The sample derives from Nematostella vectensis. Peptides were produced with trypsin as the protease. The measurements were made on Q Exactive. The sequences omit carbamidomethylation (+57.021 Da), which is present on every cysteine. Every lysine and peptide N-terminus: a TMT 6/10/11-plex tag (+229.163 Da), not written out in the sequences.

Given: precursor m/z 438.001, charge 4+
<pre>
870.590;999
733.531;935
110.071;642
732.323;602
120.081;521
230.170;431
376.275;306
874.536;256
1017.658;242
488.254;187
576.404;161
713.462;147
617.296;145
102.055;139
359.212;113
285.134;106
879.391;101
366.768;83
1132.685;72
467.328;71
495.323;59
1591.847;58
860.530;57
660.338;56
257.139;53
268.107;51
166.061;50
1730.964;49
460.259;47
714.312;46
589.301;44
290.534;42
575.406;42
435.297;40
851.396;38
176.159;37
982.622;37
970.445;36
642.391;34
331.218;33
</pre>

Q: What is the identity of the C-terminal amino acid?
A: Lysine, i.e. K.

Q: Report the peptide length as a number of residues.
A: The peptide has 8 residues.

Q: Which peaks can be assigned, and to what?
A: 376.275 y1 +K; 733.531 y2 +K; 870.590 y3 +H; 1017.658 y4 +F; 1132.685 y5 +D; 359.212 b1 +E; 488.254 b2 +E; 617.296 b3 +E; 732.323 b4 +D; 879.391 b5 +F; 714.312 b4-H2O; 331.218 a1; 460.259 a2; 589.301 a3; 851.396 a5; 257.139 internal FH-CO; 285.134 internal FH; 467.328 internal HK-CO; 495.323 internal HK; 642.391 internal FHK; 102.055 imm. E; 110.071 imm. H; 120.081 imm. F; 230.170 cleaved tag

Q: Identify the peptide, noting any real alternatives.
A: EEEDFHKK - confident, 99%

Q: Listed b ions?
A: b1, b2, b3, b4 and b5.

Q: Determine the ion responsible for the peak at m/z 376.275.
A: For m/z 376.275, the assignment is y1: the last residue (K), charge 1+.